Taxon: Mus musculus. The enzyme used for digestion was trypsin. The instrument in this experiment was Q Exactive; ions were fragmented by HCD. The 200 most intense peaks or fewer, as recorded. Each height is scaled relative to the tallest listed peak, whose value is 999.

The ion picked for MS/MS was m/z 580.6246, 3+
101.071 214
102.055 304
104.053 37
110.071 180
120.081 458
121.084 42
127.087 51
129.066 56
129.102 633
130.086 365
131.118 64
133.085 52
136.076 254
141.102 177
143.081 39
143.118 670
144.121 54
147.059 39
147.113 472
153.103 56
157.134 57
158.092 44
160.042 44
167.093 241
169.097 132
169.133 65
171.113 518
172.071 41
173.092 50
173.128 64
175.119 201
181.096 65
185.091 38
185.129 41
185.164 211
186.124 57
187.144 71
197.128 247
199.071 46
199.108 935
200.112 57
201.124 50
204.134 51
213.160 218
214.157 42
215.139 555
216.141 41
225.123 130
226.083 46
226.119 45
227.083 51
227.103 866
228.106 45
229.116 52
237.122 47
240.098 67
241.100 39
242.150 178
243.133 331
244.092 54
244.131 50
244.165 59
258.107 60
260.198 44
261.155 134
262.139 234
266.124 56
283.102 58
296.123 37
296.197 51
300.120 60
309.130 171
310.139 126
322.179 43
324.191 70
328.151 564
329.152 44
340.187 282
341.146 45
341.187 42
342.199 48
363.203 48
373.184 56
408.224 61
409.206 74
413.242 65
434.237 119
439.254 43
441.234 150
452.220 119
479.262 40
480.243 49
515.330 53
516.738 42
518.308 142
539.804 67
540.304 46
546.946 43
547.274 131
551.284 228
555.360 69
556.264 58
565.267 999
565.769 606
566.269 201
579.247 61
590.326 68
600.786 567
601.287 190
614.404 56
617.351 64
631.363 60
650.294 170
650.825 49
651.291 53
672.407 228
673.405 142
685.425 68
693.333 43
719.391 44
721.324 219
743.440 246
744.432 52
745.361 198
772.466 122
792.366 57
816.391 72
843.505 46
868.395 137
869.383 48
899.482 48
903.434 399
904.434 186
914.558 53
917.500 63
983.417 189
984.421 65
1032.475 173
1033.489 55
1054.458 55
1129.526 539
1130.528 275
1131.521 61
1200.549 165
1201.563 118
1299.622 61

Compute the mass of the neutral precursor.
The neutral mass is 1738.852 Da, from (m/z − 1.00728) × 3.

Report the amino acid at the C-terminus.
K (lysine).

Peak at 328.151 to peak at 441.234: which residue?
Taking the difference yields 113.083, in agreement with leucine or isoleucine (L/I), residue mass 113.084.

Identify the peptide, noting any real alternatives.
TPEIVAPESAH(cam)AAFDK
Conf.: 90%

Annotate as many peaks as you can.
{"147.11": "y1", "262.14": "y2", "409.21": "y3", "480.24": "y4", "551.28": "y5", "745.36": "y6", "373.18": "y6++", "816.39": "y7", "903.43": "y8", "452.22": "y8++", "1032.48": "y9", "516.74": "y9++", "1129.53": "y10", "565.27": "y10++", "1200.55": "y11", "600.79": "y11++", "1299.62": "y12", "199.11": "b2", "328.15": "b3", "441.23": "b4", "129.10": "y1-H2O", "130.09": "y1-NH3", "244.13": "y2-H2O", "556.26": "y10-H2O++", "181.10": "b2-H2O", "310.14": "b3-H2O", "171.11": "a2", "413.24": "a4", "141.10": "internal-AP-CO", "143.08": "internal-AA", "169.10": "internal-AP", "185.16": "internal-IV-CO", "213.16": "internal-IV", "215.14": "internal-EI-CO", "225.12": "internal-EI-H2O", "227.10": "internal-PE", "243.13": "internal-EI", "266.12": "internal-AH(cam)", "322.18": "internal-PEI-H2O", "324.19": "internal-EIV-H2O", "340.19": "internal-PEI", "342.20": "internal-EIV", "439.25": "internal-PEIV", "102.06": "immonium E", "110.07": "immonium H", "120.08": "immonium F", "121.08": "immonium F 13C", "200.11": "b2 13C", "216.14": "internal-EI-CO 13C", "228.11": "internal-PE 13C", "329.15": "b3 13C", "341.19": "internal-PEI 13C", "565.77": "y10++ 13C", "566.27": "y10++ 13C2", "601.29": "y11++ 13C", "904.43": "y8 13C", "1130.53": "y10 13C", "1131.52": "y10 13C2", "1201.56": "y11 13C"}

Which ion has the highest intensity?
The ion observed at m/z 565.267 is y10++. It represents the last 10 residues (PESAHAAFDK), charge 2+.